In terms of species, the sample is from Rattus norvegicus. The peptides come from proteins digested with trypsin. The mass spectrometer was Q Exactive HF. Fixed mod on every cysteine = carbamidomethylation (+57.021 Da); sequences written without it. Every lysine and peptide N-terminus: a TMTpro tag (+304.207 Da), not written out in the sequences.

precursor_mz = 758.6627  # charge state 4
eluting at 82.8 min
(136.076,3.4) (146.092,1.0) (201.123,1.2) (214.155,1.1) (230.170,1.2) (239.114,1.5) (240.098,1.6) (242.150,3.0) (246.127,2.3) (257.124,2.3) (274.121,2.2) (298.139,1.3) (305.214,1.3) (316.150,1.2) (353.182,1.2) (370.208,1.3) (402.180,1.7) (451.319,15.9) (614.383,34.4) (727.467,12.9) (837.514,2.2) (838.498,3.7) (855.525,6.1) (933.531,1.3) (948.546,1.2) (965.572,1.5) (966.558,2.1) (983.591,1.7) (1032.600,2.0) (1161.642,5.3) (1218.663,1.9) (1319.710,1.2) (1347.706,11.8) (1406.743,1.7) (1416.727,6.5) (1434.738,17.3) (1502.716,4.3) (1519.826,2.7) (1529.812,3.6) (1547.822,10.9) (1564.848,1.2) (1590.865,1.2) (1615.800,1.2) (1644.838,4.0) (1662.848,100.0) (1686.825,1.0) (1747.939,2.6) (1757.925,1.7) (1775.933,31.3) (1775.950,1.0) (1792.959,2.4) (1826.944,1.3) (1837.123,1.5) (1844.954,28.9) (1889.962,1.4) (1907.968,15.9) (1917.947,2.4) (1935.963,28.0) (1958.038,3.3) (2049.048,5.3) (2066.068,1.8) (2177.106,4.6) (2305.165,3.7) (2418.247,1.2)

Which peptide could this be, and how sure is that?
- ITREEVEGESLDLCLQQLYK (almost certain, 99%)

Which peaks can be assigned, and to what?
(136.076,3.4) [imm(Y)] (146.092,1.0) [n/a] (201.123,1.2) [internal SL] (214.155,1.1) [internal LQ-CO] (230.170,1.2) [n/a] (239.114,1.5) [n/a] (240.098,1.6) [n/a] (242.150,3.0) [internal LQ] (246.127,2.3) [internal LC-CO] (257.124,2.3) [internal QQ] (274.121,2.2) [internal LC] (298.139,1.3) [internal SLD-H2O] (305.214,1.3) [tag ion] (316.150,1.2) [internal SLD] (353.182,1.2) [n/a] (370.208,1.3) [internal LQQ] (402.180,1.7) [internal CLQ] (451.319,15.9) [y1] (614.383,34.4) [y2] (727.467,12.9) [y3] (837.514,2.2) [y4-H2O] (838.498,3.7) [y4-NH3] (855.525,6.1) [y4] (933.531,1.3) [b5] (948.546,1.2) [n/a] (965.572,1.5) [n/a] (966.558,2.1) [y5-NH3] (983.591,1.7) [y5] (1032.600,2.0) [b6] (1161.642,5.3) [b7] (1218.663,1.9) [b8] (1319.710,1.2) [a9] (1347.706,11.8) [b9] (1406.743,1.7) [a10] (1416.727,6.5) [b10-H2O] (1434.738,17.3) [b10] (1502.716,4.3) [n/a] (1519.826,2.7) [a11] (1529.812,3.6) [b11-H2O] (1547.822,10.9) [b11] (1564.848,1.2) [n/a] (1590.865,1.2) [n/a] (1615.800,1.2) [n/a] (1644.838,4.0) [b12-H2O] (1662.848,100.0) [b12] (1686.825,1.0) [n/a] (1747.939,2.6) [a13] (1757.925,1.7) [b13-H2O] (1775.933,31.3) [b13] (1775.950,1.0) [n/a] (1792.959,2.4) [n/a] (1826.944,1.3) [n/a] (1837.123,1.5) [n/a] (1844.954,28.9) [n/a] (1889.962,1.4) [n/a] (1907.968,15.9) [a14] (1917.947,2.4) [b14-H2O] (1935.963,28.0) [b14] (1958.038,3.3) [n/a] (2049.048,5.3) [b15] (2066.068,1.8) [n/a] (2177.106,4.6) [b16] (2305.165,3.7) [b17] (2418.247,1.2) [b18]

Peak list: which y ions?
y1, y2, y3, y4 and y5.

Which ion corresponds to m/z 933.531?
The ion observed at m/z 933.531 is b5. It represents the first 5 residues (ITREE), charge 1+.

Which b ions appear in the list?
b5, b6, b7, b8, b9, b10, b11, b12, b13, b14, b15, b16, b17 and b18.